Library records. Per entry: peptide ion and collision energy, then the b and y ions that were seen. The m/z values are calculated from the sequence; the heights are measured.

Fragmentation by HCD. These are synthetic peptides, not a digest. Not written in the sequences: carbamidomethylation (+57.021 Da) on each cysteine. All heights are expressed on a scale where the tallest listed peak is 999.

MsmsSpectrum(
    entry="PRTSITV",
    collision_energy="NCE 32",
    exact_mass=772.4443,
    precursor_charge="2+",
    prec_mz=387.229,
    peakList={
    118.086: (490, "y1"),
    219.134: (500, "y2"),
    221.624: (70, "b4(2+)"),
    254.161: (140, "b2"),
    328.690: (70, "b6(2+)"),
    355.209: (50, "b3"),
    442.241: (779, "b4"),
    555.325: (999, "b5"),
    656.373: (310, "b6")
}
)

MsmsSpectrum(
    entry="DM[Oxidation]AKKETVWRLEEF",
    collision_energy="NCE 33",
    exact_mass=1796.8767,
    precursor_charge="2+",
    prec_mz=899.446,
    peakList={
    166.086: (100, "y1"),
    263.070: (629, "b2"),
    334.107: (280, "b3"),
    462.202: (60, "b4"),
    590.297: (90, "b5"),
    668.848: (120, "y10(2+)"),
    693.357: (190, "y5"),
    719.339: (70, "b6"),
    732.896: (280, "y11(2+)"),
    752.385: (60, "b12(2+)"),
    768.414: (170, "y12(2+)"),
    816.906: (120, "b13(2+)"),
    841.932: (90, "y13(2+)"),
    879.436: (320, "y6"),
    978.504: (300, "y7"),
    1079.552: (569, "y8"),
    1208.595: (999, "y9"),
    1336.690: (769, "y10"),
    1464.785: (90, "y11"),
    1535.822: (50, "y12")
}
)

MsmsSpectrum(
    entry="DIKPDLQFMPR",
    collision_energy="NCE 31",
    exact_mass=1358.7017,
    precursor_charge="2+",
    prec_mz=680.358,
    peakList={
    175.119: (20, "y1"),
    229.118: (20, "b2"),
    272.172: (40, "y2"),
    403.212: (20, "y3"),
    502.255: (80, "y8(2+)"),
    550.281: (40, "y4"),
    566.303: (240, "y9(2+)"),
    622.845: (20, "y10(2+)"),
    678.339: (40, "y5"),
    791.423: (190, "y6"),
    906.450: (60, "y7"),
    1003.503: (999, "y8"),
    1131.598: (50, "y9")
}
)

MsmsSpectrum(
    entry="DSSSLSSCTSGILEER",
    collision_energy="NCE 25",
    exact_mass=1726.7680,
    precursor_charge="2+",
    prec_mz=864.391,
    peakList={
    175.119: (70, "y1"),
    203.066: (40, "b2"),
    290.098: (30, "b3"),
    304.162: (130, "y2"),
    377.130: (80, "b4"),
    433.204: (180, "y3"),
    490.214: (110, "b5"),
    546.288: (320, "y4"),
    577.246: (100, "b6"),
    659.372: (60, "y5"),
    676.330: (50, "y12(2+)"),
    716.394: (200, "y6"),
    719.846: (60, "y13(2+)"),
    763.362: (60, "y14(2+)"),
    803.426: (180, "y7"),
    806.878: (30, "y15(2+)"),
    824.309: (20, "b8"),
    904.473: (220, "y8"),
    925.357: (20, "b9"),
    1064.504: (310, "y9"),
    1069.410: (20, "b11"),
    1151.536: (599, "y10"),
    1182.494: (50, "b12"),
    1238.568: (999, "y11"),
    1295.578: (40, "b13"),
    1351.652: (120, "y12"),
    1438.684: (70, "y13")
}
)

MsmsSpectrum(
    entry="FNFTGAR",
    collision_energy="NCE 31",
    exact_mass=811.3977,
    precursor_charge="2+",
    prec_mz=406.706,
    peakList={
    175.119: (240, "y1"),
    262.119: (80, "b2"),
    303.178: (350, "y3"),
    404.225: (440, "y4"),
    551.294: (999, "y5"),
    665.337: (150, "y6")
}
)

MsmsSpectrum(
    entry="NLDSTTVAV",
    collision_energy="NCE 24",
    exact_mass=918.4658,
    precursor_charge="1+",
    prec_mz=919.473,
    peakList={
    228.134: (123, "b2"),
    343.161: (123, "b3"),
    430.193: (92, "b4"),
    490.287: (31, "y5"),
    531.241: (123, "b5"),
    632.289: (338, "b6"),
    692.346: (31, "y7"),
    731.357: (999, "b7"),
    802.394: (553, "b8")
}
)

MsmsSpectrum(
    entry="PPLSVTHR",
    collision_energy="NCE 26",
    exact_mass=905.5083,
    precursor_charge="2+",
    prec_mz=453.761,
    peakList={
    175.119: (120, "y1"),
    195.113: (40, "b2"),
    308.197: (40, "b3"),
    312.178: (20, "y2"),
    356.709: (40, "y6(2+)"),
    395.229: (20, "b4"),
    405.235: (999, "y7(2+)"),
    413.226: (60, "y3"),
    512.294: (50, "y4"),
    599.326: (370, "y5"),
    712.410: (240, "y6"),
    732.404: (40, "b7"),
    809.463: (529, "y7")
}
)

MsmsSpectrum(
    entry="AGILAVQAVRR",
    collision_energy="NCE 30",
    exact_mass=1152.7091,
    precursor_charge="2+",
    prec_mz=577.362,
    peakList={
    175.119: (999, "y1"),
    242.150: (666, "b3"),
    355.234: (303, "b4"),
    400.248: (101, "y7(2+)"),
    426.271: (373, "b5"),
    456.791: (333, "y8(2+)"),
    501.326: (101, "y4"),
    513.333: (101, "y9(2+)"),
    525.340: (353, "b6"),
    629.384: (252, "y5"),
    728.453: (202, "y6"),
    799.490: (242, "y7"),
    979.605: (636, "b10")
}
)

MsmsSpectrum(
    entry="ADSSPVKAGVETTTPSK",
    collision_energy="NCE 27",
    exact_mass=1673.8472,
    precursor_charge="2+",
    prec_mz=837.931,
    peakList={
    147.113: (40, "y1"),
    187.071: (40, "b2"),
    234.145: (40, "y2"),
    274.103: (30, "b3"),
    331.198: (809, "y3"),
    361.135: (30, "b4"),
    432.245: (110, "y4"),
    458.188: (30, "b5"),
    533.293: (40, "y5"),
    557.257: (60, "b6"),
    559.806: (60, "y11(2+)"),
    634.341: (90, "y6"),
    657.867: (430, "y13(2+)"),
    685.352: (60, "b7"),
    701.383: (100, "y14(2+)"),
    744.899: (999, "y15(2+)"),
    756.389: (140, "b8"),
    763.383: (60, "y7"),
    802.412: (40, "y16(2+)"),
    813.410: (30, "b9"),
    862.452: (20, "y8"),
    912.479: (50, "b10"),
    919.473: (240, "y9"),
    990.510: (300, "y10"),
    1041.521: (70, "b11"),
    1118.605: (160, "y11"),
    1142.569: (40, "b12"),
    1243.616: (30, "b13"),
    1314.726: (160, "y13"),
    1344.664: (240, "b14")
}
)

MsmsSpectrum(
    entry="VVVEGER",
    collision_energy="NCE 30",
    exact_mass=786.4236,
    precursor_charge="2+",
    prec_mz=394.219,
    peakList={
    175.119: (140, "y1"),
    199.144: (280, "b2"),
    295.151: (20, "y5(2+)"),
    361.183: (240, "y3"),
    490.226: (290, "y4"),
    589.294: (999, "y5"),
    688.362: (140, "y6")
}
)

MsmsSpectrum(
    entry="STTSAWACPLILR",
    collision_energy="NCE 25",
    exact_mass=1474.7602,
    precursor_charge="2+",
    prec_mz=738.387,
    peakList={
    175.119: (80, "y1"),
    189.087: (100, "b2"),
    288.203: (190, "y2"),
    290.135: (40, "b3"),
    377.167: (40, "b4"),
    401.287: (70, "y3"),
    448.204: (160, "b5"),
    514.371: (10, "y4"),
    514.789: (80, "y8(2+)"),
    550.308: (30, "y9(2+)"),
    593.824: (20, "y10(2+)"),
    611.424: (420, "y5"),
    634.283: (100, "b6"),
    644.348: (70, "y11(2+)"),
    705.320: (80, "b7"),
    771.455: (659, "y6"),
    842.492: (999, "y7"),
    865.351: (40, "b8"),
    1028.571: (979, "y8"),
    1099.608: (230, "y9"),
    1186.640: (160, "y10"),
    1188.572: (20, "b11"),
    1287.688: (60, "y11")
}
)

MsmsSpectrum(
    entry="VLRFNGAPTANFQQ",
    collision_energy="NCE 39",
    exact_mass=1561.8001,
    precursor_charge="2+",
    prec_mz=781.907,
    peakList={
    147.076: (470, "y1"),
    213.160: (70, "b2"),
    275.135: (90, "y2"),
    369.261: (210, "b3"),
    422.203: (20, "y3"),
    428.245: (30, "b8(2+)"),
    478.769: (20, "b9(2+)"),
    516.329: (30, "b4"),
    630.372: (110, "b5"),
    644.844: (30, "b12(2+)"),
    687.394: (260, "b6"),
    758.431: (999, "b7"),
    855.484: (20, "b8"),
    956.531: (150, "b9"),
    1027.568: (170, "b10"),
    1141.611: (420, "b11"),
    1288.680: (60, "b12"),
    1350.655: (20, "y12"),
    1416.738: (20, "b13")
}
)

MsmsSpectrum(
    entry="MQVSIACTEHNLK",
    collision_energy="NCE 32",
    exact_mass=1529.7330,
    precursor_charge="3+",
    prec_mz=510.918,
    peakList={
    147.113: (220, "y1"),
    260.106: (999, "b2"),
    260.197: (70, "y2"),
    359.175: (100, "b3"),
    374.240: (170, "y3"),
    446.207: (30, "b4"),
    451.213: (220, "y7(2+)"),
    486.732: (549, "y8(2+)"),
    511.299: (350, "y4"),
    543.274: (270, "y9(2+)"),
    586.790: (529, "y10(2+)"),
    636.324: (380, "y11(2+)"),
    640.341: (180, "y5"),
    700.354: (50, "y12(2+)"),
    741.389: (430, "y6"),
    901.420: (559, "y7"),
    972.457: (909, "y8"),
    1085.541: (140, "y9"),
    1172.573: (220, "y10")
}
)

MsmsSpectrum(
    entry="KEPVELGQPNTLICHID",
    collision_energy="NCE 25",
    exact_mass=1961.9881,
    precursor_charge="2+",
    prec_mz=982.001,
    peakList={
    247.129: (10, "y2"),
    258.145: (60, "b2"),
    384.188: (220, "y3"),
    454.266: (110, "b4"),
    544.218: (350, "y4"),
    583.309: (130, "b5"),
    653.854: (10, "b12(2+)"),
    657.302: (130, "y5"),
    696.393: (180, "b6"),
    753.414: (70, "b7"),
    755.372: (20, "y13(2+)"),
    770.387: (40, "y6"),
    790.411: (30, "b14(2+)"),
    853.433: (999, "y15(2+)"),
    858.941: (490, "b15(2+)"),
    871.434: (40, "y7"),
    881.473: (370, "b8"),
    915.483: (809, "b16(2+)"),
    917.954: (120, "y16(2+)"),
    985.477: (10, "y8"),
    1082.530: (470, "y9"),
    1092.568: (10, "b10"),
    1210.589: (40, "y10"),
    1267.610: (160, "y11"),
    1306.700: (40, "b12"),
    1380.694: (50, "y12"),
    1419.784: (60, "b13")
}
)